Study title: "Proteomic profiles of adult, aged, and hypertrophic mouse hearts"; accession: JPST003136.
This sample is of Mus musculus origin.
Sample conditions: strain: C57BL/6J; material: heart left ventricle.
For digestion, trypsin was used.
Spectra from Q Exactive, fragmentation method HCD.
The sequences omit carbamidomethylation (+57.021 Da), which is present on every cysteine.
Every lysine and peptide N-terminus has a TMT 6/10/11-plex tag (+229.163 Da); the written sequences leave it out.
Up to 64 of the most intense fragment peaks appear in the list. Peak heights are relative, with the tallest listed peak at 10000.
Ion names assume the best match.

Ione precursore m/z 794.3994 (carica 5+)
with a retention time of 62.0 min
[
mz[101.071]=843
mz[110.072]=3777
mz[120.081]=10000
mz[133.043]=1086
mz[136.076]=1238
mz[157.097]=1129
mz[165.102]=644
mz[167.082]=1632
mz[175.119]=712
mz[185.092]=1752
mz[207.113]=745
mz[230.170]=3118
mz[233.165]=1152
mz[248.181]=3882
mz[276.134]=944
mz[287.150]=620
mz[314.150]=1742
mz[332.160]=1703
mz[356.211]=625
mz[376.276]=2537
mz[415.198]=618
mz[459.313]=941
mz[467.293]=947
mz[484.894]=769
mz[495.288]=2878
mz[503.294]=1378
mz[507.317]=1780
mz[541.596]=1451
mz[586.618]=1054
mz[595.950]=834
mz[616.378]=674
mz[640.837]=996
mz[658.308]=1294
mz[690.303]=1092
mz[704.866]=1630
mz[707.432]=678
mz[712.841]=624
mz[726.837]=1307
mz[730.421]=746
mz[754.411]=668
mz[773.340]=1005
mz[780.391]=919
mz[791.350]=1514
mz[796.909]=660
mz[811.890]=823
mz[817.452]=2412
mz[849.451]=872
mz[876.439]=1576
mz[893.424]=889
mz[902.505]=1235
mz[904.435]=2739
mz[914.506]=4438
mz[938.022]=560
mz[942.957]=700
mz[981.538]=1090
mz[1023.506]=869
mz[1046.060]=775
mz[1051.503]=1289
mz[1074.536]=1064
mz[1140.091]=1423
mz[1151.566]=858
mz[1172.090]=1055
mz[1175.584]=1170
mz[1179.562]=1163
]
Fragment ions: 376.276 [y1], 507.317 [y2], 707.432 [y4], 640.837 [b8++], 704.866 [b9++], 796.909 [b11++], 314.150 [int(PSF-H2O)], 332.160 [int(PSF)], 101.071 [imm(Q)], 110.072 [imm(H)], 120.081 [imm(F)], 133.043 [imm(C(cam))], 136.076 [imm(Y)], 230.170 [cleaved tag]
Best match: FRCPETLFQPSFIGM(+15.99)ESAGIHETTYNSIMK with an M+2 precursor
Certainty: 50%
Could also be: FRCPETLFQPSFIGM(+15.99)ESAGIHETTYN(+0.98)SIMK with an M+1 precursor [10%]; something else [40%]
Neutral mass: 3966.961 Da (M+2 peak)